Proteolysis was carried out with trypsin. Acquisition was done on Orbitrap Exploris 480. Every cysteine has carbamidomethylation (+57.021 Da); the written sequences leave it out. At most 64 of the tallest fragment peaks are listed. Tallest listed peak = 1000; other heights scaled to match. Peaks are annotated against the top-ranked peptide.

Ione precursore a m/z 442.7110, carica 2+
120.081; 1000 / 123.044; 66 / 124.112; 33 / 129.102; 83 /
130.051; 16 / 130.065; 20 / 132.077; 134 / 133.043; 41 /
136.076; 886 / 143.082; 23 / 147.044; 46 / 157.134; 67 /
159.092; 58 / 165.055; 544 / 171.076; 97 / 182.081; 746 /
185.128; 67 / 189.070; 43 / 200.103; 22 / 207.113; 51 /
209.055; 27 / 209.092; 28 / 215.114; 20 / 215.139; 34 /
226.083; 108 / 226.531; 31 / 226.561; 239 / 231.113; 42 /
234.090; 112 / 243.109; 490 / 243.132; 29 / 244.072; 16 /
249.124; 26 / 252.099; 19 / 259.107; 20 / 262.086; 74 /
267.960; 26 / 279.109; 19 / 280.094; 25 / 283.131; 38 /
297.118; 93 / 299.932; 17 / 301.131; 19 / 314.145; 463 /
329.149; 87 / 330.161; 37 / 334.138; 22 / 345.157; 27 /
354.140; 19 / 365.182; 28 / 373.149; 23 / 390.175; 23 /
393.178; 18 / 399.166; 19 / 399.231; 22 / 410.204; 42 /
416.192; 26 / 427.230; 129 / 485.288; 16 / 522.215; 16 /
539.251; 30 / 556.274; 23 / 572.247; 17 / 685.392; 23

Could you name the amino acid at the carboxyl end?
Y (tyrosine).

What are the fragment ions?
y1+: 182.081
y2+: 329.149
b2+: 243.109
b3+: 314.145
b4+: 427.230
b5+: 556.274
b2-NH3+: 226.083
b3-NH3+: 297.118
b4-NH3+: 410.204
b5-NH3+: 539.251
a2+: 215.114
internal-AI-CO: 157.134
internal-AI: 185.128
internal-QA: 200.103
internal-IE-CO: 215.139
internal-IE: 243.132
F immonium: 120.081
Y immonium: 136.076

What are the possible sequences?
  NQAIEFY (0.95)

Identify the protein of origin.
Uncharacterized protein (Ferpe_1343, H9UD27), residues 538 to 544.

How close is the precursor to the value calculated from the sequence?
The computed m/z is 442.7111; the error is therefore -0.2 ppm.